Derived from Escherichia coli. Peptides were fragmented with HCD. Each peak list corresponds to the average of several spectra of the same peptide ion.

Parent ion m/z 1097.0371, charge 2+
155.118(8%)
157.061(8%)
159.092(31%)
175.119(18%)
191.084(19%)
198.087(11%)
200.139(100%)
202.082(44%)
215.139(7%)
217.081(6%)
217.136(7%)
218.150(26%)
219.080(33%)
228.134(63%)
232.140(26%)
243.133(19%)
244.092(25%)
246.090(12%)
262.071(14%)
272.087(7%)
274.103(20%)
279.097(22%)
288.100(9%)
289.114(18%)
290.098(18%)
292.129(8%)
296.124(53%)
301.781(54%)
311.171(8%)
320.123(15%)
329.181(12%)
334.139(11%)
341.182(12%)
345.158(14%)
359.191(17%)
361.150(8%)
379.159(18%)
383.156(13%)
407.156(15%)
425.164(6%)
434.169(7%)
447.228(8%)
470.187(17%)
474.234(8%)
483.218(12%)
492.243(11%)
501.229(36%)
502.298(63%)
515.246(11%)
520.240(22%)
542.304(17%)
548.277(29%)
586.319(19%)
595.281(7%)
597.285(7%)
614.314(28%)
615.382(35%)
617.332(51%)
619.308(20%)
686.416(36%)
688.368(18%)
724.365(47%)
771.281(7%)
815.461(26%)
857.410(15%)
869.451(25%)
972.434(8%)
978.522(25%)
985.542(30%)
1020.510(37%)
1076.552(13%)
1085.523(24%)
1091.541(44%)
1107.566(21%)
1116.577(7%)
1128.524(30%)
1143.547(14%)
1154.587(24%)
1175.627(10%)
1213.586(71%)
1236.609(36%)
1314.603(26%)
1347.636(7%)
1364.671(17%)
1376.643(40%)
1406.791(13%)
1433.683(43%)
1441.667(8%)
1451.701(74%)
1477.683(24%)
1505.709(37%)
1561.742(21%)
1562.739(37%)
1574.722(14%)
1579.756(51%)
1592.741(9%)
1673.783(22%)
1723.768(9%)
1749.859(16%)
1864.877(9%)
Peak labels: 218.150: y2 +AK | 502.298: y5 +GNI | 615.382: y6 +L | 686.416: y7 +A | 815.461: y8 +E | 978.522: y9 +Y | 1107.566: y10 +E | 1236.609: y11 +E | 1364.671: y12 +Q | 1451.701: y13 +S | 1579.756: y14 +Q | 1749.859: y16 +GI | 1864.877: y17 +D | 228.134: b2 +NI | 329.181: b3 +T | 501.229: b5 +DG | 614.314: b6 +I | 1347.636: y12-NH3 | 1433.683: y13-H2O | 1561.742: y14-H2O | 1562.739: y14-NH3 | 311.171: b3-H2O | 483.218: b5-H2O | 597.285: b6-NH3 | 724.365: b7-H2O | 200.139: a2 | 586.319: a6 | 274.103: int(TDG)
Best hit: NITDGIQSQEEYEALGNIAK
ID confidence: 99%
Elemental formula: C93H149N25O36; Share of listed intensity explained: 39%